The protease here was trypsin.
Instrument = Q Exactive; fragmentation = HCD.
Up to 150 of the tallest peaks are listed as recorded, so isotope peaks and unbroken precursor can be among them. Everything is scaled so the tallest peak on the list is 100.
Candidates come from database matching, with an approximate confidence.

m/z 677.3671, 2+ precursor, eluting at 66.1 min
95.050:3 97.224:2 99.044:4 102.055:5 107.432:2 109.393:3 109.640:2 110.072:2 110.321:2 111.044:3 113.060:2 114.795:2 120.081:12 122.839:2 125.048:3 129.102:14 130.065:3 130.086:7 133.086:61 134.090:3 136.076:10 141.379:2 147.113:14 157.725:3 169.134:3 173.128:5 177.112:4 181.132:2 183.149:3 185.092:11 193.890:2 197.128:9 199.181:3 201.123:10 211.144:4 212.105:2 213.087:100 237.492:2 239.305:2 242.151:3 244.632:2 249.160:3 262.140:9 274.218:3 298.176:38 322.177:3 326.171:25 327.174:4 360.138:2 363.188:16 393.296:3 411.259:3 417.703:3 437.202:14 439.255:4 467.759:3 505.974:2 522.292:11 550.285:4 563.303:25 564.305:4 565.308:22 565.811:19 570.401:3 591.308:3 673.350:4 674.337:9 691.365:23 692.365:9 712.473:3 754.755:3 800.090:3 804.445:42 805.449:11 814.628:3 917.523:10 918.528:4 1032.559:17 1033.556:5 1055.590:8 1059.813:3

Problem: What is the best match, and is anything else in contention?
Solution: [Gln->pyro-Glu]-QLPDIIQSLTDK
Chance of being right: 99%

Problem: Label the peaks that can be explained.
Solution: y7 at 804.445; int LPD at 326.171; y5 at 563.303; y6 at 691.365; y10²⁺ at 565.308; y10²⁺ M+1 at 565.811; y9 at 1032.559; y3 at 363.188; y1-H2O at 129.102; b4 at 437.202; y1 at 147.113; y7 M+1 at 805.449; a5 at 522.292; y8 at 917.523; y6-NH3 at 674.337; y6 M+1 at 692.365; y2 at 262.140; a2 at 197.128; y1-NH3 at 130.086; y9 M+1 at 1033.556; y6-H2O at 673.350; y8 M+1 at 918.528; b5 at 550.285; int LPDI at 439.255; int LPD M+1 at 327.174; y5 M+1 at 564.305; b3 at 322.177

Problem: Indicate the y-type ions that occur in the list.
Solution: y1, y2, y3, y5, y6, y7, y8, y9 and y10.